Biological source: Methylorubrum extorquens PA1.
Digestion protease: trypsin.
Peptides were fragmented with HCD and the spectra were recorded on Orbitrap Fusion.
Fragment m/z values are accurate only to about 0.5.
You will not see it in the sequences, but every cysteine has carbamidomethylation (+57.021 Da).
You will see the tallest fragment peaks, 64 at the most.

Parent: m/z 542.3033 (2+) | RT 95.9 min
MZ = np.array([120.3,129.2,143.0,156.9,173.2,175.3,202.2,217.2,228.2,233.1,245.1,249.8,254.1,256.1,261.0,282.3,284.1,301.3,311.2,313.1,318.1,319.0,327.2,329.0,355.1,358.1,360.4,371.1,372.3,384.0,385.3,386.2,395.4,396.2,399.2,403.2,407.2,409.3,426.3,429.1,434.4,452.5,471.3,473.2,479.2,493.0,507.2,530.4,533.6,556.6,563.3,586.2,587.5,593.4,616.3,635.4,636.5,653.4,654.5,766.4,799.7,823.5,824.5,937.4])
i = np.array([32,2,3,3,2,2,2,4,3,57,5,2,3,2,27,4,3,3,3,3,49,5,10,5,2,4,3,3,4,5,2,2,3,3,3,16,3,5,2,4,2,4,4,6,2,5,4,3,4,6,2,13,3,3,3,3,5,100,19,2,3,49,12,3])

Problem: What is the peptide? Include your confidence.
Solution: FLGLPFFSR
Estimated probability: 99%

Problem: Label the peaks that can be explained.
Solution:
175.3	y1
409.3	y3
653.4	y5
327.2	y5^2
766.4	y6
823.5	y7
261.0	b2
318.1	b3
245.1	y2-17
635.4	y5-18
233.1	a2
403.2	y7-18^2 or a4
654.5	y5 13C
824.5	y7 13C

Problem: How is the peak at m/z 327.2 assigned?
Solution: m/z 327.2 corresponds to y5^2, i.e. the last 5 residues (PFFSR), charge 2+.